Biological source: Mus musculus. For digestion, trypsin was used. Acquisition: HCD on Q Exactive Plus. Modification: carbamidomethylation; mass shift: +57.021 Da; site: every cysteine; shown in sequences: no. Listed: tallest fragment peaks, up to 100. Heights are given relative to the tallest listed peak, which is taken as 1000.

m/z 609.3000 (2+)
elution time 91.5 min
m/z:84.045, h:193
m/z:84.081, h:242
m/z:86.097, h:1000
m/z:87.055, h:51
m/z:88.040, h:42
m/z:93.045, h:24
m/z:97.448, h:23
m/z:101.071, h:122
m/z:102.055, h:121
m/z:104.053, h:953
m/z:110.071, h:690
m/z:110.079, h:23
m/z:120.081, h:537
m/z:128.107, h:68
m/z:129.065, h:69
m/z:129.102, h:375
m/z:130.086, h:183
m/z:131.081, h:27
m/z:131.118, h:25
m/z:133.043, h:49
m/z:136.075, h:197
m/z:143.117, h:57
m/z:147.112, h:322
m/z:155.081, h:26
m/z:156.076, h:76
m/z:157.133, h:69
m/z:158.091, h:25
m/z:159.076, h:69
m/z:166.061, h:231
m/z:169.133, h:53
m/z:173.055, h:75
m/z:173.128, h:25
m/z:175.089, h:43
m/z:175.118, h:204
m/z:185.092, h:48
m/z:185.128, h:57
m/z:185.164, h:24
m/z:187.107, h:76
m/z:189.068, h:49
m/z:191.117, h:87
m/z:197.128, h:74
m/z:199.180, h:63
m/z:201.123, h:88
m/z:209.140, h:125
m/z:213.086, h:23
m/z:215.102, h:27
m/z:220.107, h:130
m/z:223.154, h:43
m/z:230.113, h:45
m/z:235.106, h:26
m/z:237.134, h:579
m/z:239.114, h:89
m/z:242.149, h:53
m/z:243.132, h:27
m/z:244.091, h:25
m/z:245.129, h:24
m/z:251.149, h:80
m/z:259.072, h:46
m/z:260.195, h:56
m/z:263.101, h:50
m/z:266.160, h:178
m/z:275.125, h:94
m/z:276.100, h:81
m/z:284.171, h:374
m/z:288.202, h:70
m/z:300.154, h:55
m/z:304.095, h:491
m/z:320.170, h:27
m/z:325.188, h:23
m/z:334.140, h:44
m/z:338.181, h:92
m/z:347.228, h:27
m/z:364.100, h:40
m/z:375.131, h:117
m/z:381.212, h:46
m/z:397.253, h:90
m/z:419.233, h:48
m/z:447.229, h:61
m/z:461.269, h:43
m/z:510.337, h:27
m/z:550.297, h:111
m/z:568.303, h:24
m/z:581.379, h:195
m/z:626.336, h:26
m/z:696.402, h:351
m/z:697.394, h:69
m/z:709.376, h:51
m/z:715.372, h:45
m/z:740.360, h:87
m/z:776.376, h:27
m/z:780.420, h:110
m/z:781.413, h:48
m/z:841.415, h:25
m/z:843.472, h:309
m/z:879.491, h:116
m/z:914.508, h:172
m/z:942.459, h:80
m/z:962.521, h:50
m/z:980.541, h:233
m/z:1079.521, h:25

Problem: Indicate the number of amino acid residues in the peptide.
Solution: A total of 11 residues.

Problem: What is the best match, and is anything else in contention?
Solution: DGMAFN[Deamidated]ALIHK, 0.99

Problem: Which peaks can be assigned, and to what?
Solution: 147.112: y1, 284.171: y2, 397.253: y3, 510.337: y4, 581.379: y5, 696.402: y6, 843.472: y7, 914.508: y8, 173.055: b2, 304.095: b3, 375.131: b4, 129.102: y1-H2O, 130.086: y1-NH3, 266.160: y2-H2O, 88.040: a1, 276.100: a3, 157.133: int(AL-CO), 185.128: int(AL), 189.068: int(GM), 223.154: int(IH-CO), 235.106: int(FN[Deamidated]-CO), 251.149: int(IH), 263.101: int(FN[Deamidated]), 300.154: int(N[Deamidated]AL), 334.140: int(AFN[Deamidated]), 84.081: imm K-NH3, 86.097: imm L/I, 104.053: imm M, 110.071: imm H, 120.081: imm F

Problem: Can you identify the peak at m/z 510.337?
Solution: At m/z 510.337 the ion is y4, which denotes the last 4 residues (LIHK), charge 1+.